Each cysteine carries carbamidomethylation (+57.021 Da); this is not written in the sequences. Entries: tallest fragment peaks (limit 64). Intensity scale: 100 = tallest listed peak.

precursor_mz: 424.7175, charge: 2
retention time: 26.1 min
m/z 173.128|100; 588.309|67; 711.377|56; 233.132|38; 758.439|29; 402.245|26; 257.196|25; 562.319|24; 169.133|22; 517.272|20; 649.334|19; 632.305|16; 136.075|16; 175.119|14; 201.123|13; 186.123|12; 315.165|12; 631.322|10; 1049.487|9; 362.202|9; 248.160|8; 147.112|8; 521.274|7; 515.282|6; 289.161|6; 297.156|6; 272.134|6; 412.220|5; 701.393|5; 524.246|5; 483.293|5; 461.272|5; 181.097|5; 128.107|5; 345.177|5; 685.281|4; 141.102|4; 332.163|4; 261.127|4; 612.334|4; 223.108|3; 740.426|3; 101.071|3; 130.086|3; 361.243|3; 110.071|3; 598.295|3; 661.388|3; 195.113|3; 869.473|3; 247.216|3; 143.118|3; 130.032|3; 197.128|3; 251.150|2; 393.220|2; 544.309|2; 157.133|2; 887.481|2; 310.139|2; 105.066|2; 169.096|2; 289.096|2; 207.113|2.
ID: M[Oxidation]IADINR (prob. 98%)
PTMs: oxidation on M1; Molecular formula: C34H61N11O12S; Calculated mass: 847.4222 Da; Mass error: -2.0 ppm; Cleavages seen: 6 of 6
Assigned peaks: [(175.119, "y1"), (289.161, "y2"), (402.245, "y3"), (517.272, "y4"), (588.309, "y5"), (701.393, "y6"), (261.127, "b2"), (332.163, "b3"), (272.134, "y2-NH3"), (197.128, "b2-CH4SO"), (233.132, "a2")]
Probably mixed in: SLGKEPVTVNTK, charge 3, m/z 424.91; its peaks: y1 147.112, b2 201.123, y2 248.160, y3 362.202, y4 461.272, b5 515.282, y5 562.319, b6 612.334, y6 661.388, y7 758.439, y8 887.481

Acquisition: organism=Schistosoma mansoni. The sample: material: esophageal fragment of adult worm; time: adult, 45 days after mouse infection. Peptides were produced with trypsin as the protease. MS used: Q Exactive HF.